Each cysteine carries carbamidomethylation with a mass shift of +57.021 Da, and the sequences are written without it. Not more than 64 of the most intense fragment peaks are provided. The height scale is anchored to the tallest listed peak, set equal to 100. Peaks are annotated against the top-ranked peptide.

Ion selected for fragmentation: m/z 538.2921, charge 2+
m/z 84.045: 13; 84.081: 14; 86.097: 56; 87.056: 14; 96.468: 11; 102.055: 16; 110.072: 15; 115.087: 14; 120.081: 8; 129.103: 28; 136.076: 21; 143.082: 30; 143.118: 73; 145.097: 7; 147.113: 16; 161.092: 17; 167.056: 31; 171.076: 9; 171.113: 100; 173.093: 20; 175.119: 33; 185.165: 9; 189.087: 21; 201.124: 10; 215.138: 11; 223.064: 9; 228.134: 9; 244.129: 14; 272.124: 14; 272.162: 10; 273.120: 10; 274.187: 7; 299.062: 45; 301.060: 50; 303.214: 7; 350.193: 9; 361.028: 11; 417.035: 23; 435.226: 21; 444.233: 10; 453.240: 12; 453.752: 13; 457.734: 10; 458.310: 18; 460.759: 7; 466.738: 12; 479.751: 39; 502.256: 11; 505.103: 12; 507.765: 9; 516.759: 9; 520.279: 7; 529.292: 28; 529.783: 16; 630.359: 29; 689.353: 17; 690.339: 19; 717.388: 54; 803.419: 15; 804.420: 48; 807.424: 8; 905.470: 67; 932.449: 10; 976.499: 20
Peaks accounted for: 86.097 is imm(L/I), 143.118 is a2, 145.097 is int AT-CO, 161.092 is int TS-CO, 171.076 is int TS-H2O, 171.113 is b2, 173.093 is int AT, 175.119 is y1, 189.087 is int TS, 272.162 is b3, 274.187 is y2, 350.193 is y7-H2O²⁺, 444.233 is y9-H2O²⁺, 453.240 is y9²⁺, 458.310 is y4, 479.751 is y10-H2O²⁺, 529.292 is precursor-H2O²⁺, 529.783 is precursor-NH3²⁺, 630.359 is y6, 717.388 is y7, 804.420 is y8, 905.470 is y9, 976.499 is y10
Best candidate: VATSSGDAIVR
Posterior probability: 0.99
Competing matches: none found
Mods: none
Elemental formula: C44H78N14O17
Precursor error: +2.5 ppm
Cleavages seen: 8 of 10
Taxon: Pristionchus pacificus
Observed mass: 1074.570 Da
Residues whose order the peaks leave open: G6-D7, A8-I9

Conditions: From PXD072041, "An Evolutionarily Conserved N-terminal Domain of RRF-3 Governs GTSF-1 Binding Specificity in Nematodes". The study's record names Caenorhabditis briggsae and Pristionchus pacificus. Sample conditions: material: whole animals (gravid adults); genotype: wild type; treatment: IgG control (rabbit IgG); time: adult; extract: immunoprecipitation. Protease: trypsin. Instrument = Q Exactive Plus; fragmentation = HCD.